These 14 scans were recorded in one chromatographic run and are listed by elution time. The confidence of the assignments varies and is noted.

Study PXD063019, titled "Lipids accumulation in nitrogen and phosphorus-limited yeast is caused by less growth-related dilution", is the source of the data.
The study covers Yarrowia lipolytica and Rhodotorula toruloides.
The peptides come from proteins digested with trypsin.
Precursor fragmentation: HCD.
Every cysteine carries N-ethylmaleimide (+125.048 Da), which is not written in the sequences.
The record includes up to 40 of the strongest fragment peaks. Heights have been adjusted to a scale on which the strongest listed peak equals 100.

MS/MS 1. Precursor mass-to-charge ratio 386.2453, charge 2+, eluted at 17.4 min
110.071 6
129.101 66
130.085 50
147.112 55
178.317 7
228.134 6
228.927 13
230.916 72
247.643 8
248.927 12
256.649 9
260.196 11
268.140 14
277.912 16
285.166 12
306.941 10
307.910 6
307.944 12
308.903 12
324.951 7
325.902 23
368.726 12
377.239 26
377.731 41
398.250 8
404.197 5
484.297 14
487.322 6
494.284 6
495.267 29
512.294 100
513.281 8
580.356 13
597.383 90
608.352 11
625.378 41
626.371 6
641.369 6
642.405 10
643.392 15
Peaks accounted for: -
Best hit: no peptide assigned

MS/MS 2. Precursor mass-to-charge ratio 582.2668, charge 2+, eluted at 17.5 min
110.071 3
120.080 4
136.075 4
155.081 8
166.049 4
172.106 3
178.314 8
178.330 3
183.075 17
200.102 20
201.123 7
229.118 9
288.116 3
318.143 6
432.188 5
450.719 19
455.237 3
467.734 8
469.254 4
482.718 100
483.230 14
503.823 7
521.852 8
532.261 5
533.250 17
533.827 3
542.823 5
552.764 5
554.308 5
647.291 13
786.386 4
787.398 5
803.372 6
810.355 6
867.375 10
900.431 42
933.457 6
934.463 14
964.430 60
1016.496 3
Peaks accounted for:
m/z 533.250: y4
m/z 647.291: y5 +N
m/z 810.355: y6 +Y
m/z 867.375: y7 +G
m/z 964.430: y8 +P
m/z 482.718: y8^2+
m/z 200.102: b2 +AQ
m/z 469.254: y4-CH4SO
m/z 900.431: y8-CH4SO
m/z 450.719: y8-CH4SO^2+
m/z 183.075: b2-NH3
m/z 172.106: a2
m/z 155.081: internal PG
m/z 318.143: internal PGY
m/z 432.188: internal PGYN
m/z 136.075: Y immonium
Best hit: AQPGYNPNM(ox)R
Match confidence: 0.90

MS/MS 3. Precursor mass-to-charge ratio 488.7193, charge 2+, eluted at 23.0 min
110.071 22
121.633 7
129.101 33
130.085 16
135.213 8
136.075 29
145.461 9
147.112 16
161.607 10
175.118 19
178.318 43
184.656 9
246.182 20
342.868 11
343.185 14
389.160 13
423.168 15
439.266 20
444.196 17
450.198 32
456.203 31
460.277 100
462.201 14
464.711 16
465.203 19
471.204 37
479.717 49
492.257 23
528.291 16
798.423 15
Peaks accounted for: -
Best hit: unidentified

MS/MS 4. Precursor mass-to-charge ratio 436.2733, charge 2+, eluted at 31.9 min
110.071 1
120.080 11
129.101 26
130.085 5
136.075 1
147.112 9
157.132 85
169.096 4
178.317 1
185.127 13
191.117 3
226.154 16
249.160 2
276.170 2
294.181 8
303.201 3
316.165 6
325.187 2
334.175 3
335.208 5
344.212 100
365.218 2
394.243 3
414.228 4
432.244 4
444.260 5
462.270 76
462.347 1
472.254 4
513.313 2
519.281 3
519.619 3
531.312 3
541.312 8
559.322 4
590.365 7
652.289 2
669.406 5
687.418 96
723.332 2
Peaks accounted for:
m/z 147.112: y1 +K
m/z 294.181: y2 +F
m/z 365.218: y3 +A
m/z 462.270: y4 +P
m/z 590.365: y5 +K
m/z 687.418: y6 +P
m/z 344.212: y6^2+
m/z 185.127: b2 +AI
m/z 129.101: y1-H2O
m/z 130.085: y1-NH3
m/z 276.170: y2-H2O
m/z 444.260: y4-H2O
m/z 157.132: a2
m/z 169.096: internal PA
m/z 226.154: internal PK
m/z 316.165: internal PAF
m/z 394.243: internal PKPA
m/z 541.312: internal PKPAF
m/z 120.080: F immonium
Best hit: AIPKPAFK
Match confidence: 0.65
Competing matches: ALPKPAFK (0.35)
The sequence fits with Ile and with Leu.

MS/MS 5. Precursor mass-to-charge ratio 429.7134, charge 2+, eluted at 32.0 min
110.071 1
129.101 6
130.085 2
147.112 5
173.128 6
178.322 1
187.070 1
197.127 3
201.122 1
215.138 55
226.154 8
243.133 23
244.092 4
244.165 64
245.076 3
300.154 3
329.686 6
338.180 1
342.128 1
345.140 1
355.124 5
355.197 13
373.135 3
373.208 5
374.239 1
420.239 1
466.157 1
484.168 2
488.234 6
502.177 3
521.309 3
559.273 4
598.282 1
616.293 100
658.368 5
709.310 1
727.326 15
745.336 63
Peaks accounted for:
m/z 147.112: y1 +K
m/z 616.293: y5
m/z 745.336: y6 +E
m/z 243.133: b2 +IE
m/z 129.101: y1-H2O
m/z 130.085: y1-NH3
m/z 727.326: y6-H2O
m/z 215.138: a2
m/z 244.092: internal EN
Best hit: IEEPENK
Match confidence: 0.70
Probably co-isolated: TVHFGGLK [z=2] - b2 201.122, b3 338.180, y4 374.239, y5 521.309, y6 658.368

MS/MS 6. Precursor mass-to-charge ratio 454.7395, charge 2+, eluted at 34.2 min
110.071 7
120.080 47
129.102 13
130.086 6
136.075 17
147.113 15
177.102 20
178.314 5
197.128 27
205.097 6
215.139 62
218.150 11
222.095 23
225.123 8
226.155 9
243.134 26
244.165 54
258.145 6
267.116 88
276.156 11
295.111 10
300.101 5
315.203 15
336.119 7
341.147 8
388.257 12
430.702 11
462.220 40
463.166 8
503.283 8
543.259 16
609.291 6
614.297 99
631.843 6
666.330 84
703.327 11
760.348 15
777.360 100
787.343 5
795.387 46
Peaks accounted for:
m/z 147.113: y1 +K
m/z 218.150: y2 +A
m/z 388.257: y4 +GI
m/z 503.283: y5 +D
m/z 795.387: y7 +EY
m/z 243.134: b2 +IE
m/z 129.102: y1-H2O
m/z 130.086: y1-NH3
m/z 225.123: b2-H2O
m/z 215.139: a2
m/z 336.119: internal YDG
m/z 136.075: Y immonium
Best hit: IEYDGIAK
Match confidence: 0.90
Probably co-isolated: MYACAPK [z=2] - y2 244.165, b2 295.111, y3 315.203, y4 543.259, y5 614.297, y6 777.360

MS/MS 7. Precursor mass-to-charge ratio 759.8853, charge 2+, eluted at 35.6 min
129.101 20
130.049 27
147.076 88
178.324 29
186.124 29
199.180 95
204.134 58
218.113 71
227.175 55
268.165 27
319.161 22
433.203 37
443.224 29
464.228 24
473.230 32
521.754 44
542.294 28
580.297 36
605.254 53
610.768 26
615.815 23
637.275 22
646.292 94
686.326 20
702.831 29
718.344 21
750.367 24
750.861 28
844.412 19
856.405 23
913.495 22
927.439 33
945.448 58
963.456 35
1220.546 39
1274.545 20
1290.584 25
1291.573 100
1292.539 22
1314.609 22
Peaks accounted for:
m/z 147.076: y1 +Q
m/z 218.113: y2 +A
m/z 963.456: b10
m/z 130.049: y1-NH3
m/z 844.412: b9-H2O
m/z 945.448: b10-H2O
Best hit: TPATSTTTTTPVAAAQ
Match confidence: 0.60

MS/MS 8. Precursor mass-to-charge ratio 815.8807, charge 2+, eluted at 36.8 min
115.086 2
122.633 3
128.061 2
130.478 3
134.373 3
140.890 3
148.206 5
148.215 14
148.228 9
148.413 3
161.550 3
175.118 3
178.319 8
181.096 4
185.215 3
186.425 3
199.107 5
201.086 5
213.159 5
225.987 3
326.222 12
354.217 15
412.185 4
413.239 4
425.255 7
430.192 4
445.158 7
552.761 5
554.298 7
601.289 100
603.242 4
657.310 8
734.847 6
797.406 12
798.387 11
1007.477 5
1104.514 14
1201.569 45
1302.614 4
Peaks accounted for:
m/z 175.118: y1 +R
m/z 1104.514: y10
m/z 552.761: y10^2+
m/z 1201.569: y11 +P
m/z 601.289: y11^2+
m/z 1302.614: y12 +T
m/z 430.192: b5
m/z 734.847: y14-H2O^2+
m/z 412.185: b5-H2O
m/z 181.096: internal PT-H2O
m/z 199.107: internal PT
m/z 201.086: internal AE
m/z 445.158: internal AEDE
Best hit: SGSPTPPSTAEDELSR
Match confidence: 0.90

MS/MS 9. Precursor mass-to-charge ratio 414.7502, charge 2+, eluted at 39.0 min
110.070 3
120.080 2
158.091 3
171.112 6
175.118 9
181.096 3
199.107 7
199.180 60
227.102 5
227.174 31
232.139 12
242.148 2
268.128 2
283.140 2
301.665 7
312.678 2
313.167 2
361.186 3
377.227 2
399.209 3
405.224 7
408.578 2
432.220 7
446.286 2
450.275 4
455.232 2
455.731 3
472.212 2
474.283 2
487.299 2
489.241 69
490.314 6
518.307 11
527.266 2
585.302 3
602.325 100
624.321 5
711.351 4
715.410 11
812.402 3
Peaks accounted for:
m/z 175.118: y1 +R
m/z 232.139: y2 +G
m/z 361.186: y3 +E
m/z 432.220: y4 +A
m/z 489.241: y5 +G
m/z 602.325: y6 +I
m/z 301.665: y6^2+
m/z 715.410: y7 +L
m/z 227.174: b2 +LL
m/z 158.091: y1-NH3
m/z 472.212: y5-NH3
m/z 585.302: y6-NH3
m/z 199.180: a2
m/z 171.112: internal IG
m/z 242.148: internal IGA
Best hit: LLIGAEGR
Match confidence: 0.99

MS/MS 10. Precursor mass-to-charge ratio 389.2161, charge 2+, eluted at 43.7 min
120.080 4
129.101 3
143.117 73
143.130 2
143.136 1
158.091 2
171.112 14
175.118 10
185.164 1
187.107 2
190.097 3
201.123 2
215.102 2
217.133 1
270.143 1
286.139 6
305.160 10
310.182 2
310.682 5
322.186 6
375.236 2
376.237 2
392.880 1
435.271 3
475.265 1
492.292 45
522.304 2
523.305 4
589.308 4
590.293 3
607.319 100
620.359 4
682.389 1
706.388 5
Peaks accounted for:
m/z 175.118: y1 +R
m/z 322.186: y2 +F
m/z 435.271: y3 +I
m/z 492.292: y4 +G
m/z 607.319: y5 +D
m/z 706.388: y6 +V
m/z 171.112: b2 +AV
m/z 286.139: b3 +D
m/z 158.091: y1-NH3
m/z 305.160: y2-NH3
m/z 475.265: y4-NH3
m/z 589.308: y5-H2O
m/z 590.293: y5-NH3
m/z 143.117: a2
m/z 187.107: internal VD-CO
m/z 215.102: internal VD
m/z 120.080: F immonium
Best hit: AVDGIFR
Match confidence: 0.95

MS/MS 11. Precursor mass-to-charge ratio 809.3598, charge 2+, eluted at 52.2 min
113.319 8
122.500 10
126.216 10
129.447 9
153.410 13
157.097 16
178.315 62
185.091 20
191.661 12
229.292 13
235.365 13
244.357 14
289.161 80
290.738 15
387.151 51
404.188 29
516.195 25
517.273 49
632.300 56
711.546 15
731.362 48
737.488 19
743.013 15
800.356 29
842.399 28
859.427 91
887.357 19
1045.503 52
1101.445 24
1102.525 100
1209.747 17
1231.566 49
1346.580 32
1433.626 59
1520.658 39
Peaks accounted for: -
Best hit: unassigned

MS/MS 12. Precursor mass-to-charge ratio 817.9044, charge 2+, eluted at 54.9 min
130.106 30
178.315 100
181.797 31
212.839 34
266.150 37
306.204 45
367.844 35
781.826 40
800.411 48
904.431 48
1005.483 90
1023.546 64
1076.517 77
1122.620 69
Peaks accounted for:
m/z 904.431: y8
m/z 1005.483: y9 +T
m/z 1076.517: y10 +A
Best hit: LSTAWATLDEQNASK
Match confidence: 0.60

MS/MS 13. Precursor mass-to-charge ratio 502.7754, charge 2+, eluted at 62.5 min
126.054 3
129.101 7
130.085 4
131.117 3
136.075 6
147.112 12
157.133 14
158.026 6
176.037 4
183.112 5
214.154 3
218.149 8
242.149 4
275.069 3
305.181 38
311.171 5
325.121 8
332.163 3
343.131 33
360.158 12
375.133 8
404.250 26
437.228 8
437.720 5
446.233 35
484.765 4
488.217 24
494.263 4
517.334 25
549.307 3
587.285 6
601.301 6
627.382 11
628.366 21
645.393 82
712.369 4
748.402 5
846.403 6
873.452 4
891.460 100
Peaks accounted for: -
Best hit: unidentified

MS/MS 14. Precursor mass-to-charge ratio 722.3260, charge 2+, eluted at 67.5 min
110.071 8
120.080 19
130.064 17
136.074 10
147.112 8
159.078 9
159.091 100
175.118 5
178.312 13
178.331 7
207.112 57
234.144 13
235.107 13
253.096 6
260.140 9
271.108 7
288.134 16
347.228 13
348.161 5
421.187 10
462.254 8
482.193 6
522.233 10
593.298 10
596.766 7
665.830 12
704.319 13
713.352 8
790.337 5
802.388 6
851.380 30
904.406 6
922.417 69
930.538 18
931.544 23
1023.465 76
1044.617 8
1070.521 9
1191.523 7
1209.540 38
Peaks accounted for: -
Best hit: unidentified